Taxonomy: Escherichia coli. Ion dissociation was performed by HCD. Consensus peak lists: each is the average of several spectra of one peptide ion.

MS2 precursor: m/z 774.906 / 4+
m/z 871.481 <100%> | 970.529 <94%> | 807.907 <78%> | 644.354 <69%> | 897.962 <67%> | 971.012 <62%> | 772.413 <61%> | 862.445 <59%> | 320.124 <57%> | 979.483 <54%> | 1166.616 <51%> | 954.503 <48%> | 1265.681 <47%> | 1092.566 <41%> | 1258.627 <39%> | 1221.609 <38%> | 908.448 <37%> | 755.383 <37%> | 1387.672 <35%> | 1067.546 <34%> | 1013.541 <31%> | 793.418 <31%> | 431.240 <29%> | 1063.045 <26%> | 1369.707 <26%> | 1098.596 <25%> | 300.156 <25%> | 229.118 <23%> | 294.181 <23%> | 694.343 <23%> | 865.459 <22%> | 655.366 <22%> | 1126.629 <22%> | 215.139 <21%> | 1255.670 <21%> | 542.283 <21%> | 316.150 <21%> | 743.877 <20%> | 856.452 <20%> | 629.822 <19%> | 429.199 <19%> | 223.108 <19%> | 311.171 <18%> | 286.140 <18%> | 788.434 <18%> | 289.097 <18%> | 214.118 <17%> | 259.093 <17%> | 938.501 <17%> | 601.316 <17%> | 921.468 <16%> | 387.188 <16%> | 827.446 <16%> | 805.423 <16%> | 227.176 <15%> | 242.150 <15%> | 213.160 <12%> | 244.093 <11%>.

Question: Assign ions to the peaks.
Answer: y8 (871.481), y9 (970.529), y15 2+ (807.907), y6 (644.354), y7 (772.413), y11 (1258.627), y22 2+ (1221.609), y7-NH3 (755.383), y12 (1387.672), b9 (1013.541), y3 (431.240), b12 (1369.707), y10 (1098.596), b3 (300.156), internal VE (229.118), y2 (294.181), y12 2+ (694.343), b6 (655.366), b10 (1126.629), b11 (1255.670), b5 (542.283), y13 2+ (743.877), y11 2+ (629.822), b4 (429.199), internal C(cam)Q (289.097), internal GGV (214.118), internal EE (259.093), y17 2+ (921.468), internal LL (227.176), internal LGA (242.150), internal EN (244.093)

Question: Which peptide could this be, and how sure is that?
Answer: GLEELLKTELENLGAVEC(cam)QVVQGGVHFK - 0.99

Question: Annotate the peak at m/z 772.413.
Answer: m/z 772.413 = y7; the last 7 residues (QGGVHFK), charge 1+.

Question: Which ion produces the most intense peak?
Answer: The signal at m/z 871.481 corresponds to y8, namely the last 8 residues (VQGGVHFK), charge 1+.

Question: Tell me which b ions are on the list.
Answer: b3, b4, b5, b6, b9, b10, b11 and b12.

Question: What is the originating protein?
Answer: Ribosomal RNA large subunit methyltransferase K/L (rlmL, P75864), residues 11 to 38.